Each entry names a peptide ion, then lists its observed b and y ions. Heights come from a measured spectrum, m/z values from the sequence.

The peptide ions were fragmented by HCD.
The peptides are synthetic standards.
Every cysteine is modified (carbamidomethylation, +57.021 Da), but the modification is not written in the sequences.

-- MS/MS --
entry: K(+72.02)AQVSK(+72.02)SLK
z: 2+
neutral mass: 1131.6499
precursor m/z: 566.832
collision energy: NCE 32
#Peak m/z, Intensity [%], label
986.552, 1, b(8)
932.541, 62, y(8)
873.468, 1, b(7)
861.504, 100, y(7)
786.436, 1, b(6)
733.445, 64, y(6)
634.377, 68, y(5)
586.320, 5, b(5)
547.345, 18, y(4)
499.287, 6, b(4)
400.219, 57, b(3)
393.721, 1, b(6)++
347.229, 20, y(3)
317.692, 1, y(5)++
272.160, 70, b(2)
260.197, 11, y(2)
147.113, 29, y(1)

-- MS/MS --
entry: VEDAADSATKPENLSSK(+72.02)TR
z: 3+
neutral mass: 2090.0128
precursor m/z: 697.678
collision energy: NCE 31
#Peak m/z, Intensity [%], label
1332.712, 4, y(11)
1231.664, 32, y(10)
1103.569, 78, y(9)
1006.516, 3, y(8)
996.479, 36, y(18)++
931.958, 96, y(17)++
877.474, 7, y(7)
874.445, 50, y(16)++
860.363, 11, b(9)
838.926, 68, y(15)++
803.408, 6, y(14)++
763.431, 32, y(6)
759.316, 29, b(8)
745.894, 39, y(13)++
650.347, 37, y(5)
616.336, 6, y(10)++
552.288, 19, y(9)++
476.283, 27, y(3)
344.145, 50, b(3)
276.167, 20, y(2)
229.118, 100, b(2)
175.119, 39, y(1)

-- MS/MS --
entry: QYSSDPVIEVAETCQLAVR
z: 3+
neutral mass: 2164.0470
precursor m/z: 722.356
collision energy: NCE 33
#Peak m/z, Intensity [%], label
1388.720, 8, y(12)
1275.636, 29, y(11)
1146.594, 31, y(10)
1118.536, 6, b(10)
1047.525, 100, y(9)
1019.468, 33, b(9)
976.488, 83, y(8)
890.425, 19, b(8)
847.445, 73, y(7)
777.341, 73, b(7)
746.398, 42, y(6)
678.273, 13, b(6)
586.367, 24, y(5)
581.220, 27, b(5)
458.309, 21, y(4)
424.226, 6, y(7)++
379.161, 3, b(3)
345.224, 39, y(3)
292.129, 10, b(2)
274.187, 21, y(2)
175.119, 60, y(1)

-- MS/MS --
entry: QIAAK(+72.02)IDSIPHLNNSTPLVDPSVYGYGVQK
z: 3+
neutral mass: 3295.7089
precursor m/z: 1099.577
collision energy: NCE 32
#Peak m/z, Intensity [%], label
1937.960, 1, y(18)
1775.929, 3, b(16)
1709.875, 1, y(16)
1674.881, 1, b(15)
1587.849, 1, b(14)
1528.290, 12, y(28)++
1521.795, 39, y(14)
1492.772, 7, y(27)++
1457.253, 3, y(26)++
1433.735, 1, b(26)++
1424.742, 3, y(13)
1357.195, 5, y(25)++
1352.203, 1, b(25)++
1311.658, 10, y(12)
1300.653, 16, y(24)++
1243.140, 1, y(23)++
1212.589, 26, y(11)
1199.624, 7, y(22)++
1143.082, 25, y(21)++
1097.563, 100, y(10)
1094.555, 7, y(20)++
1012.567, 5, b(9)
1000.510, 6, y(9)
993.536, 1, b(18)++
969.484, 3, y(18)++
936.994, 1, b(17)++
913.478, 2, y(8)
888.468, 1, b(16)++
855.441, 1, y(16)++
837.944, 1, b(15)++
814.409, 19, y(7)
812.451, 3, b(7)
794.428, 11, b(14)++
761.401, 20, y(14)++
697.424, 2, b(6)
680.385, 17, b(12)++
656.333, 1, y(12)++
651.346, 15, y(6)
594.325, 1, y(5)
584.340, 13, b(5)
549.285, 7, y(10)++
457.243, 1, y(8)++
431.261, 13, y(4)
384.224, 23, b(4)
374.240, 6, y(3)
326.177, 1, y(6)++
313.187, 23, b(3)
275.171, 10, y(2)
242.150, 35, b(2)
147.113, 8, y(1)

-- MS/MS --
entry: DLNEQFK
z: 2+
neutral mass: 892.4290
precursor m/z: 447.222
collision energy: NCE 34
#Peak m/z, Intensity [%], label
665.325, 100, y(5)
551.282, 26, y(4)
422.240, 22, y(3)
343.161, 7, b(3)
294.181, 59, y(2)
229.118, 34, b(2)
147.113, 65, y(1)

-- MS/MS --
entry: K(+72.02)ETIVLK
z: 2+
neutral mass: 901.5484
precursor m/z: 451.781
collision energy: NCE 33
#Peak m/z, Intensity [%], label
702.440, 36, y(6)
643.366, 7, b(5)
573.397, 48, y(5)
544.298, 16, b(4)
472.349, 8, y(4)
431.214, 37, b(3)
359.265, 32, y(3)
330.166, 34, b(2)
322.187, 6, b(5)++
260.197, 54, y(2)
147.113, 100, y(1)

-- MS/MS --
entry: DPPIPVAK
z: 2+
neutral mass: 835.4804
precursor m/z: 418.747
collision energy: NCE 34
#Peak m/z, Intensity [%], label
721.461, 1, y(7)
624.408, 30, y(6)
527.355, 7, y(5)
423.224, 2, b(4)
414.271, 100, y(4)
361.234, 4, y(7)++
317.218, 5, y(3)
312.708, 2, y(6)++
310.140, 4, b(3)
218.150, 30, y(2)
213.087, 10, b(2)
147.113, 17, y(1)

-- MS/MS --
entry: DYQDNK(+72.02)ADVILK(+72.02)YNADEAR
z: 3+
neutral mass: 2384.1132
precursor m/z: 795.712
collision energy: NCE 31
#Peak m/z, Intensity [%], label
1549.786, 1, y(13)
1478.749, 1, y(12)
1363.722, 1, y(11)
1264.653, 9, y(10)
1234.559, 6, b(10)
1151.569, 29, y(9)
1135.550, 2, y(18)++
1121.475, 12, b(9)
1038.485, 36, y(8)
1022.406, 9, b(8)
907.379, 3, b(7)
838.369, 100, y(7)
836.342, 11, b(6)
775.396, 2, y(13)++
774.383, 2, b(12)++
675.306, 54, y(6)
674.325, 1, b(11)++
636.226, 9, b(5)
576.288, 8, y(9)++
561.263, 26, y(5)
519.746, 15, y(8)++
511.707, 6, b(8)++
490.226, 7, y(4)
454.193, 2, b(7)++
407.156, 4, b(3)
375.199, 17, y(3)
279.098, 9, b(2)
246.156, 12, y(2)
175.119, 21, y(1)

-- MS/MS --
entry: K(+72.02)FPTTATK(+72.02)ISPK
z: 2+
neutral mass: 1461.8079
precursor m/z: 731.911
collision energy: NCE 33
#Peak m/z, Intensity [%], label
1115.631, 100, y(10)
1018.578, 17, y(9)
917.530, 26, y(8)
816.483, 9, y(7)
745.445, 5, y(6)
644.398, 4, y(5)
631.853, 3, y(11)++
558.319, 16, y(10)++
546.292, 13, b(4)
459.269, 1, y(8)++
445.245, 2, b(3)
444.282, 4, y(4)
348.192, 13, b(2)
331.198, 11, y(3)
244.166, 8, y(2)
147.113, 8, y(1)

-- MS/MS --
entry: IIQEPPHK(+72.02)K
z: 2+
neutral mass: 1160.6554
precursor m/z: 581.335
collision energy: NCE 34
#Peak m/z, Intensity [%], label
1048.579, 5, y(8)
935.495, 15, y(7)
807.436, 14, y(6)
678.393, 100, y(5)
678.382, 100, b(6)
581.341, 18, y(4)
581.329, 18, b(5)
524.793, 5, y(8)++
484.288, 16, y(3)
484.277, 16, b(4)
468.251, 3, y(7)++
355.234, 12, b(3)
347.229, 10, y(2)
339.700, 13, y(5)++
227.175, 15, b(2)
147.113, 4, y(1)

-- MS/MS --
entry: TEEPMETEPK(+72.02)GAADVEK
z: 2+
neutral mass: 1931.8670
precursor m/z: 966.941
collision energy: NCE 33
#Peak m/z, Intensity [%], label
1573.741, 17, y(14)
1476.689, 6, y(13)
1345.648, 19, y(12)
1216.606, 30, y(11)
1115.558, 16, y(10)
986.515, 100, y(9)
889.463, 5, y(8)
818.324, 3, b(7)
787.374, 15, y(14)++
717.276, 4, b(6)
689.346, 24, y(7)
632.325, 8, y(6)
588.233, 18, b(5)
561.288, 10, y(5)
493.761, 4, y(9)++
490.251, 8, y(4)
457.193, 4, b(4)
375.224, 7, y(3)
360.140, 11, b(3)
276.155, 18, y(2)
231.098, 43, b(2)
147.113, 13, y(1)

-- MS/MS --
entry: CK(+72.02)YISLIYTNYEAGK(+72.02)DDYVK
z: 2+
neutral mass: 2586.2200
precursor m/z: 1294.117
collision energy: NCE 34
#Peak m/z, Intensity [%], label
967.473, 100, y(8)
896.436, 68, y(7)
639.298, 56, y(5)
147.113, 62, y(1)